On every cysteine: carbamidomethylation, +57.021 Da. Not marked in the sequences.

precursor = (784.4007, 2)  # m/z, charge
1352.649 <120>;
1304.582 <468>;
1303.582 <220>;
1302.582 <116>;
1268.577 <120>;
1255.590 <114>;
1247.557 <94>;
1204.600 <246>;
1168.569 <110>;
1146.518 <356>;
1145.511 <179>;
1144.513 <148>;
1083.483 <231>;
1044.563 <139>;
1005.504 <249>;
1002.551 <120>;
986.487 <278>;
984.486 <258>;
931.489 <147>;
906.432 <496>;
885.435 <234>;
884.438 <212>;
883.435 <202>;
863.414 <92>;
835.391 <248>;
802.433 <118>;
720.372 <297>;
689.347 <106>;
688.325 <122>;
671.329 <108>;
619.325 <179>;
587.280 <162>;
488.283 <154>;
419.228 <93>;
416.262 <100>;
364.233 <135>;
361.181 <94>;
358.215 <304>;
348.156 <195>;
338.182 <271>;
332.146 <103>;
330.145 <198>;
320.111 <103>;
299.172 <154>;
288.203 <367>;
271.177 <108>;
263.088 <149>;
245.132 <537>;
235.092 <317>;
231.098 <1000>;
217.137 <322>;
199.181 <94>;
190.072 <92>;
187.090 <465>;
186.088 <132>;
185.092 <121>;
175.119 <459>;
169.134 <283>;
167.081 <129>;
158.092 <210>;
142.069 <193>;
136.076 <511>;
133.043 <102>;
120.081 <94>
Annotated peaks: 175.12 y1 | 361.18 y3 | 587.28 y5 | 688.33 y6 | 835.39 y7 | 906.43 y8 | 1005.50 y9 | 1168.57 y10 | 1255.59 y11 | 1352.65 y12 | 158.09 y1-17 | 330.15 int(PSY-18) | 348.16 int(PSY) | 419.23 int(VAFT) | 120.08 immonium F | 136.08 immonium Y
Top candidate: ITPSYVAFTPEGER picked at isotope +1 90%
Molecular formula: C71H107N17O23
Monoisotopic mass: 1565.7726 Da
Bonds covered: 10 of 13
Residues whose order the peaks leave open: I1-T2, P10-E11, G12-E13

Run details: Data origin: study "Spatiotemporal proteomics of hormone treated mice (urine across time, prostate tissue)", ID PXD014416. The sample derives from Mus musculus. Conditions of this sample: material: prostate; treatment: untreated; time: 8 weeks. The peptides result from digestion with trypsin. Which instrument and fragmentation? Q Exactive and HCD.